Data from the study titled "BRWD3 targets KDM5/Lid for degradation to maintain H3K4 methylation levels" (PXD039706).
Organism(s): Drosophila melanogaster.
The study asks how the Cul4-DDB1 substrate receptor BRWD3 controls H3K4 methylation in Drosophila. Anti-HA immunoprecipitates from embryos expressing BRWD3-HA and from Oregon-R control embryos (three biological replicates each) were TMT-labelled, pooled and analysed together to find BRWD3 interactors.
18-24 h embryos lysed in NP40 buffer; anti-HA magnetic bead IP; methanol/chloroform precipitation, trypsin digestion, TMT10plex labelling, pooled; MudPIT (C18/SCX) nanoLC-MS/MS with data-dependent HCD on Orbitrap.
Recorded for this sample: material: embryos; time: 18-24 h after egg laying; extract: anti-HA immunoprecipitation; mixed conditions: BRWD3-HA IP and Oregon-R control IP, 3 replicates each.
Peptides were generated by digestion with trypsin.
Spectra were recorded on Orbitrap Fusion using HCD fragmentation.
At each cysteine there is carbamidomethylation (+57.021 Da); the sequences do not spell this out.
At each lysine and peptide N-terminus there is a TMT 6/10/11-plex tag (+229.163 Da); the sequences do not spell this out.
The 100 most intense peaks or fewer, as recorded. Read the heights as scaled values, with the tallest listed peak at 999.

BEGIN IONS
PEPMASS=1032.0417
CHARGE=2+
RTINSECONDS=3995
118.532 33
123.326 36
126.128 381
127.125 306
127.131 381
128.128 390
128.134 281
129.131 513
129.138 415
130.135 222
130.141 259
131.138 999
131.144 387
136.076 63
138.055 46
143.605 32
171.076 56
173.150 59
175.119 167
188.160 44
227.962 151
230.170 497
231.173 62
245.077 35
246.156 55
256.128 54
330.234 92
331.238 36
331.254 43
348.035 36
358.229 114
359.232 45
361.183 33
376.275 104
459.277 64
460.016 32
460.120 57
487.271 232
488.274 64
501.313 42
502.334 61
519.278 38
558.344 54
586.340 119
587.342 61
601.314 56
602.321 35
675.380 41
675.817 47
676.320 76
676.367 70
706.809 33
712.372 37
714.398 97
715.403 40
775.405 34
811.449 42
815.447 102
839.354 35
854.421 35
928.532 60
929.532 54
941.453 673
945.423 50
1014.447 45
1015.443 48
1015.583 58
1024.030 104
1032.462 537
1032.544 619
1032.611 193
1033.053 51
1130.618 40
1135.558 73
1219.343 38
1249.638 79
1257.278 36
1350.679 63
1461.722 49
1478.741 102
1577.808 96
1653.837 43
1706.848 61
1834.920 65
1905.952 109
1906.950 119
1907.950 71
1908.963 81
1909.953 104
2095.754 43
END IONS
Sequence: QEVQTLNSCVSSVINR - 99%
Error: +0.4 ppm; Explained intensity: 56%; Bond coverage: 9 of 15; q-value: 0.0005; Source protein: Hsc70Cb, isoform G (Hsp110, M9MSL3); Position in protein: 767-782; Stretches of unproven order: N7-V10, V13-N15
Fragment matches: tag reporter = 126.128, tag reporter = 127.125, tag reporter = 127.131, tag reporter = 128.128, tag reporter = 128.134, tag reporter = 129.131, tag reporter = 129.138, tag reporter = 130.135, tag reporter = 130.141, tag reporter = 131.138, tag reporter = 131.144, y1 = 175.119, whole tag = 230.170, whole tag 13C = 231.173, a1 = 330.234, a1 13C = 331.238, b1 = 358.229, b1 13C = 359.232, a2 = 459.277, b2 = 487.271, b2 13C = 488.274, y4 = 501.313, a3 = 558.344, b3 = 586.340, b3 13C = 587.342, y6 = 675.380, b4 = 714.398, b4 13C = 715.403, b5 = 815.447, b6 = 928.532, b6 13C = 929.532, y10 = 1135.558